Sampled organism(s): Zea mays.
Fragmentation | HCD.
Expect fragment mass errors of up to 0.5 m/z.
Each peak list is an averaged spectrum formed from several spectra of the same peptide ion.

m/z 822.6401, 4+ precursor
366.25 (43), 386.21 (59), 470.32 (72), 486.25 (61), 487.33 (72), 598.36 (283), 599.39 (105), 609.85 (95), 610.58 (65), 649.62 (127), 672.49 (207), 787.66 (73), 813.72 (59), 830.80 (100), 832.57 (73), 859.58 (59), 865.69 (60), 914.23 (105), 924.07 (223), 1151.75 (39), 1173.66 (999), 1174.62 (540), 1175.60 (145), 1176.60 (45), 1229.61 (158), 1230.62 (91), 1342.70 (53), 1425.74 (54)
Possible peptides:
- DMHTIPYQQDITPSSNTGKPPFQGAQDASR - very likely
Monoisotopic mass: 3286.5313 Da
Share of listed intensity explained: 74%
Bond coverage: 8 of 29
Peak identities:
mz,ion
366.25,b3-H2O
598.36,b5
599.39,b5 iso1
609.85,y18-H2O^3+
649.62,y19^3+
787.66,y15^2+
830.80,y16^2+
832.57,y8
865.69,y17-H2O^2+
914.23,y18-H2O^2+
1151.75,y22^2+
1173.66,y11
1174.62,y11 iso1
1229.61,b10
1230.62,b10 iso1
1342.70,b11
1425.74,b12-H2O